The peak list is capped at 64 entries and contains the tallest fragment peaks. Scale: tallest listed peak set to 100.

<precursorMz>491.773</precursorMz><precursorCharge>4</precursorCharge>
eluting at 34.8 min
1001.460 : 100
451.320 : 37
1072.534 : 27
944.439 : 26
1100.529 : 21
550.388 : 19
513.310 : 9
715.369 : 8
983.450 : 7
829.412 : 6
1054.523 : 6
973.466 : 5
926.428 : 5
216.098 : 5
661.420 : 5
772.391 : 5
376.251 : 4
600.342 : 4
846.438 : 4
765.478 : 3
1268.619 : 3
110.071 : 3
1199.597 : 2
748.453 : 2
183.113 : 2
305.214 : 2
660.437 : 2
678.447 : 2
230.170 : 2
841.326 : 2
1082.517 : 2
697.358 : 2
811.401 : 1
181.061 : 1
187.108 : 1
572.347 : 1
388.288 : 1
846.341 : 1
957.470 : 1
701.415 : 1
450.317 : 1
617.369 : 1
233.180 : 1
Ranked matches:
1. [TMTpro]-AHSDGGDGVVSQVK[TMTpro], near certain, 99%
Mods: a TMTpro tag on the N-terminus and a TMTpro tag on K14; Elemental formula: C71[13C]14H140N20[15N]4O28; Monoisotopic mass: 1963.0620 Da; Intensity explained: 93%; Backbone bonds with an ion: 13 of 13; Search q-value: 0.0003; Stretches of unproven order: none
Fragment assignments: 110.071: Imm-H; 187.108: int(VS); 216.098: int(SQ); 305.214: whole tag; 376.251: b1; 451.320: y1; 513.310: b2; 550.388: y2; 572.347: a3; 600.342: b3; 660.437: y3-H2O; 661.420: y3-NH3; 678.447: y3; 697.358: b4-H2O; 715.369: b4; 748.453: y4-NH3; 765.478: y4; 772.391: b5; 811.401: b6-H2O; 829.412: b6; 926.428: b7-H2O; 944.439: b7; 973.466: a8; 983.450: b8-H2O; 1001.460: b8; 1072.534: a9; 1082.517: b9-H2O; 1100.529: b9; 1199.597: b10; 1268.619: b11-H2O

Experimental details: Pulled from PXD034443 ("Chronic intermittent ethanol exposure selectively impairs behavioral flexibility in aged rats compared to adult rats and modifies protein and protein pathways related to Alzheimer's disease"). The sample was prepared from Rattus norvegicus. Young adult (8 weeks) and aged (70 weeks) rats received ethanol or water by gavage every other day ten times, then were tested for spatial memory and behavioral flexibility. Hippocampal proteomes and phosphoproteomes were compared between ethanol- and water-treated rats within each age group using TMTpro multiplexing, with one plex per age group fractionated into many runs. Recorded for this sample: material: hippocampus; time: young adult (8 weeks old at start); tmt mix: ethanol gavage and water gavage rats; fraction: 19. Proteins were proteolysed with trypsin. Acquisition instrument: Q Exactive HF.